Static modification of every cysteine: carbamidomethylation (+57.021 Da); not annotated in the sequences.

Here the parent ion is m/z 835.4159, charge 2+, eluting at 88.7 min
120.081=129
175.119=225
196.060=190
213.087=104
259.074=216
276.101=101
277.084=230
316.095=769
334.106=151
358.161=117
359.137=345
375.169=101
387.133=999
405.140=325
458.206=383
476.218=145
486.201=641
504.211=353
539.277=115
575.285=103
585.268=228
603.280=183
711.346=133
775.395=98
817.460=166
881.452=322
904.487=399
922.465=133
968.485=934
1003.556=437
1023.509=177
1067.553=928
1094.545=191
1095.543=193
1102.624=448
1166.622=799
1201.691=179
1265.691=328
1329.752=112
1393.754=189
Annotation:
y1 +R: 175.119
y5: 711.346
y7 +GI: 881.452
y8 +S: 968.485
y9 +V: 1067.553
y10 +V: 1166.622
y11 +V: 1265.691
y13 +GA: 1393.754
b2 +EM[+15.9949]: 277.084
b3 +G: 334.106
b4 +A: 405.140
b5 +V: 504.211
b6 +V: 603.280
y7-CH4SO: 817.460
y8-CH4SO: 904.487
y9-CH4SO: 1003.556
y10-CH4SO: 1102.624
y11-CH4SO: 1201.691
y13-CH4SO: 1329.752
b2-CH4SO: 213.087
b2-H2O: 259.074
b3-H2O: 316.095
b4-H2O: 387.133
b5-H2O: 486.201
b6-CH4SO: 539.277
b6-H2O: 585.268
a5: 476.218
a6: 575.285
internal M[+15.9949]GA: 276.101
internal M[+15.9949]GAV: 375.169
Imm-F: 120.081
Proposed peptide: EM[+15.9949]GAVVVSGIEM[+15.9949]FIR
Certainty: 0.99
Other contenders: none in contention
PTMs: oxidation on M2 and oxidation on M12 | Elemental formula: C72H120N18O23S2 | Calculated mass: 1668.8215 Da | Mass error: -2.6 ppm | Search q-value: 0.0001 | Measured neutral mass: 1668.817 Da | Order not fixed by the main ion series: E1-M2, G9-I10, E11-I14

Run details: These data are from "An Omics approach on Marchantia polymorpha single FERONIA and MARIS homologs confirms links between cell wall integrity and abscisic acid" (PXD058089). Sample from Marchantia polymorpha. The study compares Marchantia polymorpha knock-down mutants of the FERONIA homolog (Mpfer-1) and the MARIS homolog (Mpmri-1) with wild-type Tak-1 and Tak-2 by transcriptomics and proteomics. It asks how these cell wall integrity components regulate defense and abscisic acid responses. Peptides were produced with trypsin as the protease. MS2 spectra: HCD, acquired on Q Exactive Plus.